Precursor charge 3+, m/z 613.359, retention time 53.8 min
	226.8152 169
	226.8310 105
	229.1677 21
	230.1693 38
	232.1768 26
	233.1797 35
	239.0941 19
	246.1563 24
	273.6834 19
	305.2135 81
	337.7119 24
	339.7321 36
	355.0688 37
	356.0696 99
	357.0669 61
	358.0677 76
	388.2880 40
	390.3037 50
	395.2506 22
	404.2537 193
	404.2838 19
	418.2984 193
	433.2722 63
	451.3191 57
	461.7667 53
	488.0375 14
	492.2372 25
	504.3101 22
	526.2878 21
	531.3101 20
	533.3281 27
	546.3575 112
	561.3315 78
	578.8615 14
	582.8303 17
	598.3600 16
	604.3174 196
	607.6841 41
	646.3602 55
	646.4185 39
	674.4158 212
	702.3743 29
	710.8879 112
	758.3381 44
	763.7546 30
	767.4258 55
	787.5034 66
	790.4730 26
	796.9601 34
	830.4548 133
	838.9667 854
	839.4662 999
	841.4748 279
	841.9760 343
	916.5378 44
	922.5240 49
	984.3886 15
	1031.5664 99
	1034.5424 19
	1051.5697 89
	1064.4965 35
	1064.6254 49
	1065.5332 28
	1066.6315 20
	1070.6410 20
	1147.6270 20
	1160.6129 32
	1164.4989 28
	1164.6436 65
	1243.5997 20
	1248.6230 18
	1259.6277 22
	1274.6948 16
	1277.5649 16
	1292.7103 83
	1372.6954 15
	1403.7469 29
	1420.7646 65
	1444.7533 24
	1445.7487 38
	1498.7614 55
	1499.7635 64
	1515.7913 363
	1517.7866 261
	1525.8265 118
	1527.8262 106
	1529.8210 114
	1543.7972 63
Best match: [TMTpro]-LQQIEDEK[TMTpro]AR, 0.99
PTMs: a TMTpro tag on the N-terminus and a TMTpro tag on K8
Elemental formula: C67[13C]14H138N18[15N]4O25
Calculated mass: 1837.0555 Da
Explained intensity: 26%
Bond coverage: 8 of 9
From protein: Peptide chain release factor 1 (prfA, Q6MRK9)
Location: 276-285
Neutral mass: 1837.055 Da
Order not fixed by the main ion series: A9-R10
Annotation: y2 +AR at 246.1563, y3^2 +K[TMTpro] at 339.7321, y4^2 +E at 404.2537, y5 +D at 922.5240, y5^2 at 461.7667, y6 +E at 1051.5697, y6^2 at 526.2878, y7 +I at 1164.6436, y7^2 at 582.8303, y8 +Q at 1292.7103, y9 +Q at 1420.7646, y9^2 at 710.8879, b1 +[TMTpro]-L at 418.2984, b2 +Q at 546.3575, b3 +Q at 674.4158, b4 +I at 787.5034, b5 +E at 916.5378, b6 +D at 1031.5664, b7 +E at 1160.6129, b8^2 +K[TMTpro] at 796.9601, y4-NH3 at 790.4730, y4-H2O^2 at 395.2506, y6-NH3 at 1034.5424, y7-NH3 at 1147.6270, y8-H2O at 1274.6948, y9-NH3 at 1403.7469, y9-NH3^2 at 702.3743, a1 at 390.3037, a3 at 646.4185, prec-NH3^3 at 607.6841, intact tag at 305.2135

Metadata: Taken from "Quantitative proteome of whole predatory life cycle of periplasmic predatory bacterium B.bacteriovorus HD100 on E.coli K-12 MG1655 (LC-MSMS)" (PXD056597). Sample origin: Bdellovibrio bacteriovorus HD100. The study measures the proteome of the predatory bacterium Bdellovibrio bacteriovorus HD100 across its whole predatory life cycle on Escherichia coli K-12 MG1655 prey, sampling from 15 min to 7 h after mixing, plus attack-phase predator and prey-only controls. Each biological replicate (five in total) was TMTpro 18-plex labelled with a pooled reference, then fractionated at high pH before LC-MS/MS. Sample details: strain: HD100 and K-12 MG1655; material: cell pellet; genotype: wild type; medium: Ca/HEPES buffer. Proteolytic enzyme: trypsin. The mass spectrometer was Orbitrap Fusion Lumos.